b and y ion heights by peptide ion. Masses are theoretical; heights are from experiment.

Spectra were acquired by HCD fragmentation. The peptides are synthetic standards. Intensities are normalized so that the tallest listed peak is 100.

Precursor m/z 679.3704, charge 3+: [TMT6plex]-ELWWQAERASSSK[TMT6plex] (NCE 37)
```text
  359.213 91 [b1+]
  376.276 41 [y1+]
  432.759 50 [y6++]
  463.308 32 [y2+]
  472.297 71 [b2+]
  497.280 6 [y7++]
  532.799 12 [y8++]
  550.340 36 [y3+]
  596.828 18 [y9++]
  637.372 64 [y4+]
  658.376 100 [b3+]
  664.851 23 [b8++]
  689.867 35 [y10++]
  700.370 6 [b9++]
  708.409 69 [y5+]
  743.886 3 [b10++]
  782.907 46 [y11++]
  787.402 3 [b11++]
  830.918 4 [b12++]
  839.449 56 [y12++]
  844.456 40 [b4+]
  972.514 17 [b5+]
  1043.551 10 [b6+]
  1064.590 4 [y8+]
  1172.594 8 [b7+]
```

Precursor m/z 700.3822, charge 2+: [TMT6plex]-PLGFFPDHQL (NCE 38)
```text
  132.102 7 [y1+]
  260.160 9 [y2+]
  397.219 17 [y3+]
  440.307 23 [b2+]
  497.328 40 [b3+]
  570.806 26 [b8++]
  609.299 13 [y5+]
  634.835 10 [b9++]
  644.397 100 [b4+]
  756.367 3 [y6+]
  791.465 90 [b5+]
  1003.545 90 [b7+]
  1140.604 5 [b8+]
```

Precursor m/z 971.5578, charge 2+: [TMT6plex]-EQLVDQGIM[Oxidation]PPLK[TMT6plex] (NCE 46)
```text
  359.213 69 [b1+]
  376.276 39 [y1+]
  487.271 100 [b2+]
  489.360 9 [y2+]
  586.413 34 [y3+]
  600.355 52 [b3+]
  683.465 34 [y4+]
  699.424 21 [b4+]
  814.451 42 [b5+]
  942.509 11 [b6+]
  999.531 16 [b7+]
  1112.615 1 [b8+]
```

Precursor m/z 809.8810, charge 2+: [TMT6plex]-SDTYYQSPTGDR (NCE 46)
```text
  175.119 100 [y1+]
  290.146 5 [y2+]
  317.202 21 [b1+]
  347.167 10 [y3+]
  432.229 93 [b2+]
  448.215 3 [y4+]
  533.277 64 [b3+]
  545.268 21 [y5+]
  632.300 11 [y6+]
  696.340 70 [b4+]
  760.358 4 [y7+]
  859.404 20 [b5+]
  923.422 5 [y8+]
  987.462 8 [b6+]
  1086.485 3 [y9+]
  1187.533 8 [y10+]
  1302.560 2 [y11+]
```

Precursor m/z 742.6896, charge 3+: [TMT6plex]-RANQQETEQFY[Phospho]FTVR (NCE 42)
```text
  175.119 100 [y1+]
  193.639 7 [b1++]
  274.187 14 [y2+]
  286.179 9 [b3++]
  350.209 18 [b4++]
  375.235 17 [y3+]
  386.271 5 [b1+]
  414.238 28 [b5++]
  457.308 5 [b2+]
  478.759 31 [b6++]
  522.303 22 [y4+]
  529.283 7 [b7++]
  571.351 14 [b3+]
  593.804 24 [b8++]
  657.834 33 [b9++]
  699.410 9 [b4+]
  731.368 13 [b10++]
  765.333 17 [y5+]
  827.469 7 [b5+]
  912.402 18 [y6+]
  1186.601 7 [b8+]
  1270.550 7 [y9+]
```

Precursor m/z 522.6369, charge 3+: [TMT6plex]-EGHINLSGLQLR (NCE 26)
```text
  175.119 3 [y1+]
  277.150 29 [b3++]
  288.203 1 [y2+]
  333.692 24 [b4++]
  359.213 1 [b1+]
  390.714 100 [b5++]
  416.262 4 [y3+]
  447.256 40 [b6++]
  490.772 17 [b7++]
  507.309 6 [y9++]
  519.282 4 [b8++]
  529.346 4 [y4+]
  553.293 61 [b3+]
  575.825 3 [b9++]
  586.367 30 [y5+]
  639.854 4 [b10++]
  666.377 7 [b4+]
  673.399 66 [y6+]
  780.420 3 [b5+]
  786.483 30 [y7+]
  900.526 47 [y8+]
  1013.610 3 [y9+]
```

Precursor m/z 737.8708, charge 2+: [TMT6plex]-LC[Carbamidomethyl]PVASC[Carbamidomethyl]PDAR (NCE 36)
```text
  175.119 13 [y1+]
  246.156 100 [y2+]
  343.254 25 [b1+]
  458.236 4 [y4+]
  503.285 32 [b2+]
  600.338 3 [b3+]
  618.266 2 [y5+]
  699.406 15 [b4+]
  705.298 3 [y6+]
  770.443 13 [b5+]
  776.336 7 [y7+]
  857.475 9 [b6+]
  875.404 3 [y8+]
  972.457 32 [y9+]
  1017.506 10 [b7+]
  1132.487 26 [y10+]
  1229.586 31 [b9+]
  1300.623 5 [b10+]
```